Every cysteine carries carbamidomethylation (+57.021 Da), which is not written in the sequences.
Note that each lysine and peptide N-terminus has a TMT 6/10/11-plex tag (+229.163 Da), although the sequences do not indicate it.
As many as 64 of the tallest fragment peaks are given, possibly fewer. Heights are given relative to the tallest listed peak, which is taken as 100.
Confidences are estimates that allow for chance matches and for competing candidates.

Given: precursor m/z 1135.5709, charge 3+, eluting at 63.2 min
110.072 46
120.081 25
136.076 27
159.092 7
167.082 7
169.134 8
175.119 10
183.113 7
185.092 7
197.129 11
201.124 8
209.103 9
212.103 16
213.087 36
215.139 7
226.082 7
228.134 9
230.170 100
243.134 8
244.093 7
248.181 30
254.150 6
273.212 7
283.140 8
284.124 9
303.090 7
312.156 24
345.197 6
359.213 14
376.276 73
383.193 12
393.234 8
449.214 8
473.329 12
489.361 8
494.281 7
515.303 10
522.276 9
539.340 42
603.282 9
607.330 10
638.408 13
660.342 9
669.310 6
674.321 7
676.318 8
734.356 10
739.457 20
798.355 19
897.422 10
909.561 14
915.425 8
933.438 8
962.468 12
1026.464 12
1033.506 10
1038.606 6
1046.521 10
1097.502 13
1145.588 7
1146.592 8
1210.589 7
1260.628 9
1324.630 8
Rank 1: EYM(ox)EVEALNPDVIEDNM(ox)LEGLTVYK
P(correct): 98%
Mods: oxidation on M3 and oxidation on M17; Bonds covered: 15 of 24; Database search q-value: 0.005; Source protein: Haloacid dehalogenase-like hydrolase (PF3D7_1033400, Q8IJ74); Stretches of unproven order: P10-L18, G20-L21
Fragment ions:
m/z 376.276: y1
m/z 539.340: y2
m/z 638.408: y3
m/z 739.457: y4
m/z 909.561: y6
m/z 1038.606: y7
m/z 359.213: b1
m/z 522.276: b2
m/z 669.310: b3
m/z 798.355: b4
m/z 897.422: b5
m/z 1026.464: b6
m/z 1097.502: b7
m/z 1210.589: b8
m/z 1324.630: b9
m/z 1145.588: y18-18(2+)
m/z 734.356: b4-64
m/z 962.468: b6-64
m/z 1033.506: b7-64
m/z 1146.592: b8-64
m/z 1260.628: b9-64
m/z 494.281: a2
m/z 312.156: int PDV
m/z 136.076: immonium Y
m/z 230.170: cleaved tag

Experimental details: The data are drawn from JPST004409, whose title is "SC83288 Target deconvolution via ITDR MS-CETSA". Sample: Plasmodium falciparum. Conditions of this sample: run type: fraction series; material: live cells; treatment: SC83288 dose series and vehicle (DMSO); thermal challenge temperature: 37 °C; TMT channels: 10-point SC83288 concentration range and DMSO; fraction: 8. Digest: trypsin. Instrument: Q Exactive (fragmentation by HCD).